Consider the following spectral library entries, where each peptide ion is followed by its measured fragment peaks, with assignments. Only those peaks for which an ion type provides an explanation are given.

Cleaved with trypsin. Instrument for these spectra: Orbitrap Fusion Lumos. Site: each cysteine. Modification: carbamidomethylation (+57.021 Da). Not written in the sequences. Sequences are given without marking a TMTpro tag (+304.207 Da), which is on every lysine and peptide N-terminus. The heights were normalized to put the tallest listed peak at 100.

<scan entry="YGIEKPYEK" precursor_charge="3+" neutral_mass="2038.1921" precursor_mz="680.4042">
<mz_array>305.214 420.744 440.283 451.320 468.278 525.300 562.352 580.362 600.368 610.388 636.893 638.383 701.417 730.424 732.459 743.425 767.426 786.465 794.946 822.471 840.479 1199.724 1272.777</mz_array>
<intensity_array>26 2 13 25 28 14 6 15 40 7 15 16 9 6 7 12 27 16 13 4 100 5 4</intensity_array>
<assignment>"intact tag" "y4 2+" "a1" "y1" "b1" "b2" "y2-H2O" "y2" "b5 2+" "a3" "y5 2+" "b3" "y6 2+" "b7 2+" "int. GIEK" "y3" "b4" "y8 2+" "b8 2+" "y4-H2O" "y4" "b5" "y5"</assignment>
</scan>
Estimated confidence: 0.99

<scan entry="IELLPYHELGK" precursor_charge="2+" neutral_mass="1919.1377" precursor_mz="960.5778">
<mz_array>305.215 390.303 418.299 451.320 508.338 547.340 621.426 660.424 773.506 887.531 1147.643</mz_array>
<intensity_array>21 29 84 35 23 34 22 79 82 25 100</intensity_array>
<assignment>"intact tag" "a1" "b1" "y1" "y2" "b2" "y3" "b3" "b4" "y5" "y7"</assignment>
</scan>
Estimated confidence: 0.99